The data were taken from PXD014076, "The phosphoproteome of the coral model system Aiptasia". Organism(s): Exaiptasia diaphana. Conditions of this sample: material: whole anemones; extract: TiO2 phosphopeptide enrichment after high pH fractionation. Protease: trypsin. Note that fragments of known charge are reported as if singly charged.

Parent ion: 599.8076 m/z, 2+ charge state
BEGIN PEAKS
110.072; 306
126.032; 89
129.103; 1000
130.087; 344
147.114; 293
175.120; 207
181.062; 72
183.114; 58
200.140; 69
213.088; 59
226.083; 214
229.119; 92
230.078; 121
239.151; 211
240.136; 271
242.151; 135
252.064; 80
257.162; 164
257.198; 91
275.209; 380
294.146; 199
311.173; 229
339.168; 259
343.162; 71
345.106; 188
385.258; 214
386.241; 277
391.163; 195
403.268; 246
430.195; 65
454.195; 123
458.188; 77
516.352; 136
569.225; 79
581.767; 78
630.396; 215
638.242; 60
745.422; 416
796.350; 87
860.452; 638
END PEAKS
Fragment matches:
y1: 147.11
y2: 275.21
y3: 403.27
y4: 516.35
y5: 630.40
y6: 745.42
y7: 860.45
b2: 226.08
b3: 339.17
b4: 454.20
b5: 569.23
b7: 796.35
y1-H2O: 129.10
y1-NH3: 130.09
y2-H2O: 257.20
y3-H2O: 385.26
y3-NH3: 386.24
a3: 311.17
int. LD: 229.12
int. DN: 230.08
int. IQ: 242.15
int. QK: 257.16
int. NLD: 343.16
int. DDN: 345.11
int. NLDD: 458.19
Potential peptides:
1. (pyro)-QNLDDNIQKK | 0.99
Elemental formula: C50H83N15O19; Bond coverage: 8 of 9; Source protein: Lipoxygenase domain-containing protein (A0A913X8E2); Position in protein: 526-535; Species: Exaiptasia diaphana; Measured neutral mass: 1197.601 Da; Order taken from the database: Q1-N2